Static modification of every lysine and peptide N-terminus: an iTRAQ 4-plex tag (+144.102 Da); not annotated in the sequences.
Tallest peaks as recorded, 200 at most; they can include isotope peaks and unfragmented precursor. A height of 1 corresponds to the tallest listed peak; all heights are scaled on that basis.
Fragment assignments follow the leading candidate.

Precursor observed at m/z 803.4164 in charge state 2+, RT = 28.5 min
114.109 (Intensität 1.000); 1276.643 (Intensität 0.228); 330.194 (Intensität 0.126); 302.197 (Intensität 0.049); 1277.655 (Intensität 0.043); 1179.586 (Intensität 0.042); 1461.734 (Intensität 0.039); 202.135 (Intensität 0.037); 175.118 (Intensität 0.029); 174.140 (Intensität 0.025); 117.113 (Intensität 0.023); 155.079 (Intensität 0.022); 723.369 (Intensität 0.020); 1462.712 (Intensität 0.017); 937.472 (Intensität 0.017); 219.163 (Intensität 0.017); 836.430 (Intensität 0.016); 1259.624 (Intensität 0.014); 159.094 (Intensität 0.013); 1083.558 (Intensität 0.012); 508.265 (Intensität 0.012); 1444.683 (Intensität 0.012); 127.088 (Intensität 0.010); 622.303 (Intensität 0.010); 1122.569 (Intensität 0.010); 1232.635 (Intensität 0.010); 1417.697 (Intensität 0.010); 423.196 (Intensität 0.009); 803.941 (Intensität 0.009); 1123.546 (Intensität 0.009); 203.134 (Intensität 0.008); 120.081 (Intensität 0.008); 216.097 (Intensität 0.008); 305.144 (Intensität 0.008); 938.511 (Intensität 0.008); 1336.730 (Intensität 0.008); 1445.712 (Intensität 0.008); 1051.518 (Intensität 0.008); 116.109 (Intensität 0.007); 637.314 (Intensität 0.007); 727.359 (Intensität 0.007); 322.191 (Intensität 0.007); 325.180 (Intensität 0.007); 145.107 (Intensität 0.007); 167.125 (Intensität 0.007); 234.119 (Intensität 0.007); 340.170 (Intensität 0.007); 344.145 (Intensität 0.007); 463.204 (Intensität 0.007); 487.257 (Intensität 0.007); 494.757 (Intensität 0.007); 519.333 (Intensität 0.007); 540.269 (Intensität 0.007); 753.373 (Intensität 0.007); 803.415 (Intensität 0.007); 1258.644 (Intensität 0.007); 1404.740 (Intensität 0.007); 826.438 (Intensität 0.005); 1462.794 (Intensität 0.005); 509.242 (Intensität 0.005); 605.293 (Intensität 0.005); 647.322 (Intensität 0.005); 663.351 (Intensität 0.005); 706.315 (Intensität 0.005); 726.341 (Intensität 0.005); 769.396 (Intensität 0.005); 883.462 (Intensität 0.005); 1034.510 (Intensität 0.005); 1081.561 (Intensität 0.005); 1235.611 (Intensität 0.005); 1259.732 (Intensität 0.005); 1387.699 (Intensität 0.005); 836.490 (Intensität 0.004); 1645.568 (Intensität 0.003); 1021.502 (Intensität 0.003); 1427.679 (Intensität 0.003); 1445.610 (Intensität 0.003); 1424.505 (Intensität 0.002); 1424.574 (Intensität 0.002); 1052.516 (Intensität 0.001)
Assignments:
y1 175.118
y2 322.191
y3 508.265
y4 622.303
y5 723.369
y6 836.430
y7 937.472
y8 1051.518
y9 1122.569
y10 1179.586
y11 1276.643
y12 1404.740
b1 202.135
b2 330.194
b8 883.462
y4-NH3 605.293
y5-NH3 706.315
y8-NH3 1034.510
y11-H2O 1258.644
y11-NH3 1259.624
y12-NH3 1387.699
b7-NH3 753.373
b10-NH3 1081.561
a1 174.140
a2 302.197
prec++ 803.415
int(PG-CO) 127.088
int(PG) 155.079
int(NT) 216.097
imm. F 120.081
imm. W 159.094
whole tag 145.107
reporter ion 114.109
reporter ion 116.109
reporter ion 117.113
b1 M+1 203.134
y8 M+1 1052.516
y11 M+1 1277.655
Putative peptide: GQPGANTLTNWFR, firm, 99%
Formula: C69[13C]3H108N21[15N]O20
Mass error: +0.1 ppm
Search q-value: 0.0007
Source protein: Proteinase inhibitor I3, Kunitz legume (COLO4_16157, A0A1R3JJ88)
Observed mass: 1604.818 Da
Order not fixed by the main ion series: none

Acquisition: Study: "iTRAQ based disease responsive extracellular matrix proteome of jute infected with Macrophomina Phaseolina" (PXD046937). Sample: Corchorus olitorius. ECM proteins extracted with CaCl2 buffer from seedlings, acetone washed, trypsin digested, iTRAQ 4-plex labelled, pooled, SCX fractionated into 8 fractions, nanoLC-MS/MS on TripleTOF 6600 in IDA mode. Experimental condition: run type: fraction series; material: seedling extracellular matrix; extract: CaCl2-extracted cell wall proteins; itraq mix: uninfected control (114), Macrophomina phaseolina infected 24 h (115), 48 h (116), 96 h (117); fraction: SCX fraction 7. Digestion: trypsin. Run on TripleTOF 6600.